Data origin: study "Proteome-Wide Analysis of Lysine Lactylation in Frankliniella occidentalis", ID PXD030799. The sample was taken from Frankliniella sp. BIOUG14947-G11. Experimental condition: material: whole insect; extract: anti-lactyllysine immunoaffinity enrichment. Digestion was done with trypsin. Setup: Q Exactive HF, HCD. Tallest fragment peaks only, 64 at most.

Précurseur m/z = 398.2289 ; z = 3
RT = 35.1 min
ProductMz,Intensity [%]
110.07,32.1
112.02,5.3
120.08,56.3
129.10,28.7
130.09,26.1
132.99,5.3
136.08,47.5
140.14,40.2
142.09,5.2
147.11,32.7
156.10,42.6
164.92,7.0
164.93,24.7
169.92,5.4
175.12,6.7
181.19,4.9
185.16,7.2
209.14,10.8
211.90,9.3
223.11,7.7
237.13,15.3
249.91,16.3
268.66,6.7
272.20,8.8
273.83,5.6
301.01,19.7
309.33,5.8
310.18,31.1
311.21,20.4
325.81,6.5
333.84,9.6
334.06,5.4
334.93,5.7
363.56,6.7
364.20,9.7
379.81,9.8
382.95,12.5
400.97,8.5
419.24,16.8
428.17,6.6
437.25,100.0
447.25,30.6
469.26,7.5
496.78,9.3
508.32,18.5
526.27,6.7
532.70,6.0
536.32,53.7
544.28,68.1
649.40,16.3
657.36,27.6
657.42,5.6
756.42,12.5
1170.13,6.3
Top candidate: K[+72.0211]VHVIFSYK (confidence 90%)
Modified residues: lactylation on K1
Elemental formula: C58H89N13O14
Theoretical neutral mass: 1191.6652 Da
Mass error: -0.3 ppm
Share of listed intensity explained: 66%
Bonds covered: 7 of 8
Peak identities:
437.25	b3
544.28	y4
120.08	F immonium
536.32	b4
136.08	Y immonium
147.11	y1
110.07	H immonium
310.18	y2
447.25	y7²⁺
129.10	y1-H2O
657.36	y5
130.09	y1-NH3
508.32	a4
419.24	b3-H2O
649.40	b5
237.13	internal-VH
756.42	y6
209.14	internal-VH-CO
496.78	y8²⁺
272.20	a2
268.66	b4²⁺
526.27	y4-H2O
142.09	b2-NH3²⁺